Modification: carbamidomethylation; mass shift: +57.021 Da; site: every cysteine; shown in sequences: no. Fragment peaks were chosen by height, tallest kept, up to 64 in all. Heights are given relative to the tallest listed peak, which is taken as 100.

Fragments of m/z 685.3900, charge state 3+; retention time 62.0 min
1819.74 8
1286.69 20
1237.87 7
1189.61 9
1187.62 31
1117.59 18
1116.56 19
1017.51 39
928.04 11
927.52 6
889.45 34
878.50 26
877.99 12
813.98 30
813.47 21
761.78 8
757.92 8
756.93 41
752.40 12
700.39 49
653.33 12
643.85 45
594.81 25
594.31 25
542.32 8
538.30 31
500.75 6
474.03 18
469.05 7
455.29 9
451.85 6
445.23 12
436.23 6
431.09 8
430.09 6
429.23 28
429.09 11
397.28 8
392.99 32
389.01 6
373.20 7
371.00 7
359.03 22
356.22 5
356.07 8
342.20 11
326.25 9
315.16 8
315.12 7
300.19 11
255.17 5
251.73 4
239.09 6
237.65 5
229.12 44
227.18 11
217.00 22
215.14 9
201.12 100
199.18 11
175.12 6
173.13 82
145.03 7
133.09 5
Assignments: 175.12 y1 | 538.30 y4 | 653.33 y5 | 752.40 y6 | 889.45 y7 | 445.23 y7 2+ | 1017.51 y8 | 1187.62 y10 | 594.31 y10 2+ | 1286.69 y11 | 643.85 y11 2+ | 700.39 y12 2+ | 756.93 y13 2+ | 813.47 y14 2+ | 877.99 y15 2+ | 927.52 y16 2+ | 201.12 b2 | 300.19 b3 | 429.23 b4 | 542.32 b5 | 436.23 y7-H2O 2+ | 500.75 y8-NH3 2+ | 173.13 a2 | 199.18 int II-CO | 227.18 int II | 229.12 int VE | 326.25 int ILV | 342.20 int LVE | 356.22 int EII | 397.28 int ILVA | 455.29 int LVEI | 594.81 y10 2+ iso1 | 813.98 y14 2+ iso1
Top hit: SLVEIILVAVQHVDYSLR (90%)
Mods: none
Elemental formula: C94H156N24O27
Monoisotopic mass: 2053.1572 Da
Mass error: -4.4 ppm
Explained intensity: 71%
Protein match: Exocyst complex component 8 (EXOC8, Q8IYI6)
Position in protein: 646-663
Observed mass: 2053.148 Da
Order not fixed by the main ion series: S1-L2, A9-V10, Y15-L17

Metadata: Taxon: Homo sapiens. Fragmentation type: HCD.